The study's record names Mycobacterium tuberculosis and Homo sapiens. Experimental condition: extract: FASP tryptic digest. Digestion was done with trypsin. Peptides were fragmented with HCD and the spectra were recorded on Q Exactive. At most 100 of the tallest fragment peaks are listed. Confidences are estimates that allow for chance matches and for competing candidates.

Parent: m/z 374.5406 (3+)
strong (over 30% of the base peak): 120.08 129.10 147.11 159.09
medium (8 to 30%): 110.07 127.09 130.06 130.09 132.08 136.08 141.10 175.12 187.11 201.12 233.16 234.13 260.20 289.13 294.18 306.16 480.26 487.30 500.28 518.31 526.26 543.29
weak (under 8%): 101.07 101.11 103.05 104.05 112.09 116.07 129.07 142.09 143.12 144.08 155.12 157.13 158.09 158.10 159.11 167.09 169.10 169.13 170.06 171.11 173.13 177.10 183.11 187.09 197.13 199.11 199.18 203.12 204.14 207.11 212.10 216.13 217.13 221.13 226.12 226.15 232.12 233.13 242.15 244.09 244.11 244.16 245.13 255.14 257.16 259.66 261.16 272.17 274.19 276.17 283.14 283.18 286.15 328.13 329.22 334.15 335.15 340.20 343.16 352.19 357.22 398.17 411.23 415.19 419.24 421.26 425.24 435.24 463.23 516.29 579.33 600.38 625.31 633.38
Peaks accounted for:
- 147.11: y1
- 294.18: y2
- 480.26: y3
- 579.33: y4
- 357.22: b3
- 543.29: b5
- 129.10: y1-H2O
- 130.09: y1-NH3
- 276.17: y2-H2O
- 463.23: y3-NH3
- 232.12: y3-NH3(2+)
- 283.18: b2-NH3
- 340.20: b3-NH3
- 411.23: b4-NH3
- 526.26: b5-NH3
- 244.09: int GAD
- 257.16: int KGA
- 343.16: int GADV
- 101.11: K immonium
- 120.08: F immonium
- 159.09: W immonium
Putative peptide: K(carb)KGADVWFK, probability 0.45; KK(carb)GADVWFK, probability 0.30; (carb)-KKGADVWFK, probability 0.15
The site of the modification is ambiguous.
Protein match: Protein S100-A8 (S100A8, P05109)
Protein's organism: Homo sapiens
Neutral mass: 1120.600 Da